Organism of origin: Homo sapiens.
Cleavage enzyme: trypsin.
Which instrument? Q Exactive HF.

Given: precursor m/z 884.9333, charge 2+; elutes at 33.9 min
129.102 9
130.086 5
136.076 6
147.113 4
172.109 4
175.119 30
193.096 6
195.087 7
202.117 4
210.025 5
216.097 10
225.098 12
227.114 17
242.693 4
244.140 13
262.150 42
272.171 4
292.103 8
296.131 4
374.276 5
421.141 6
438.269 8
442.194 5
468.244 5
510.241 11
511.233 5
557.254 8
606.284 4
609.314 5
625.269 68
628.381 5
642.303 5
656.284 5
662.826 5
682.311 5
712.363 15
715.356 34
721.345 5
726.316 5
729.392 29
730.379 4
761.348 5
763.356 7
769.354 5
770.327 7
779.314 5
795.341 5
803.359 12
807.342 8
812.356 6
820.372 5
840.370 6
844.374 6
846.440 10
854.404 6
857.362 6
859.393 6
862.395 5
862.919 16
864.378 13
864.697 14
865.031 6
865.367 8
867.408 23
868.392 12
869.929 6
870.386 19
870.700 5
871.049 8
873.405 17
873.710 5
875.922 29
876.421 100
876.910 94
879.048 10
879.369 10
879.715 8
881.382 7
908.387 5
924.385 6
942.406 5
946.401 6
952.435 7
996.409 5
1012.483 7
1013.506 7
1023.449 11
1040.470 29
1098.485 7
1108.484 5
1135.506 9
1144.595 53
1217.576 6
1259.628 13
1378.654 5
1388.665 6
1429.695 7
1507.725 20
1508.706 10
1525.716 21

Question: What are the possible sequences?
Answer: SRHEN(+0.98)TSQVPLQESR (confidence 99%)

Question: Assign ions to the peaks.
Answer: 175.119 is y1, 216.097 is internal SQ, 227.114 is b2-NH3, 244.140 is b2, 262.150 is y2, 438.269 is internal QVPL, 468.244 is internal PLQE, 510.241 is b4, 625.269 is b5, 712.363 is y6-NH3, 726.316 is b6, 729.392 is y6, 763.356 is y13²⁺, 795.341 is b7-H2O, 875.922 is precursor-H2O²⁺, 876.421 is precursor-NH3²⁺, 924.385 is b8-NH3, 1012.483 is a9, 1023.449 is b9-NH3, 1040.470 is b9, 1144.595 is y10, 1259.628 is y11, 1378.654 is b12, 1388.665 is y12, 1507.725 is b13, 1508.706 is y13-NH3, 1525.716 is y13